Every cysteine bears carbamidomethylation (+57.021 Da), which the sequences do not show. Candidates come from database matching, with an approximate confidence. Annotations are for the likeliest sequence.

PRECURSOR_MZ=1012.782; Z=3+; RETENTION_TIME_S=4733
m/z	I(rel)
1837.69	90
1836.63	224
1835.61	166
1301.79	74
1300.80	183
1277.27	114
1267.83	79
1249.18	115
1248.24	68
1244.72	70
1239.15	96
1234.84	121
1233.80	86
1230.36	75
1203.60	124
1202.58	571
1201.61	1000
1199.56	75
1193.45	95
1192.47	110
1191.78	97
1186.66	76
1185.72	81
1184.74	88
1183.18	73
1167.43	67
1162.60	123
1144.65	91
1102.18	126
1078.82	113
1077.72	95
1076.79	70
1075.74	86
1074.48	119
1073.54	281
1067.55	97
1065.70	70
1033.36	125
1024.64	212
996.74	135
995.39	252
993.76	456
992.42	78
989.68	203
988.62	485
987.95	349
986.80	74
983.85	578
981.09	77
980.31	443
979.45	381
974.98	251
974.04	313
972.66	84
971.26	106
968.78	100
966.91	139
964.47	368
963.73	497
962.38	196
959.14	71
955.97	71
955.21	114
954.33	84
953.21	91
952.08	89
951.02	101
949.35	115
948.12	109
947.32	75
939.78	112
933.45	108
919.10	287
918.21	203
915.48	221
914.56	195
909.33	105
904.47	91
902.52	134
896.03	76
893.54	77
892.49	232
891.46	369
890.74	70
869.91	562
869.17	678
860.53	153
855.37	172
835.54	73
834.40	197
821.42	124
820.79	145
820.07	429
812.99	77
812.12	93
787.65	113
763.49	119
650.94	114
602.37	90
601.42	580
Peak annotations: 834.40 y7 | 891.46 y8 +G | 962.38 y9 +A | 1033.36 y10 +A | 1201.61 y12 +PA | 601.42 y12(2+) | 1300.80 y13 +V | 650.94 y13(2+) | 963.73 y18(2+) | 869.17 b14(2+) | 1835.61 b15 +V | 966.91 b16(2+) +P | 1073.54 b19(2+) +AAA | 1102.18 b20(2+) +G | 1267.83 b23(2+) +PYA | 1233.80 y23-H3PO4(2+) | 763.49 b13-H3PO4(2+) | 820.07 b14-H3PO4(2+) | 1024.64 b19-H3PO4(2+) | 1183.18 b22-H3PO4(2+) | 918.21 b16-H3PO4(2+) or b15(2+) | 980.31 precursor-H3PO4(3+) | 835.54 y7 isotope | 892.49 y8 isotope | 1202.58 y12 isotope | 1301.79 y13 isotope | 1836.63 b15 isotope
Candidate: YAAS[+79.9663]DS[+79.9663]EPERDELLVPAAAGPYATVQR [90%]
PTMs: phosphorylation on S4 and phosphorylation on S6; Formula: C125H196N34O50P2; Calculated mass: 3035.3315 Da; Cleavages seen: 9 of 26; Protein's organism: Mus musculus

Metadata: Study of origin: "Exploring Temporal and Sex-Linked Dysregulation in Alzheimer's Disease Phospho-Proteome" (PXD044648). The analysed material came from Mus musculus. Conditions of this sample: material: hippocampus; time: 9 months of age; extract: TiO2-enriched phosphopeptides. Proteolysis was carried out with trypsin. Run on LTQ Orbitrap Elite, fragmented with CID. MS2 resolution: low (0.5 m/z tolerance).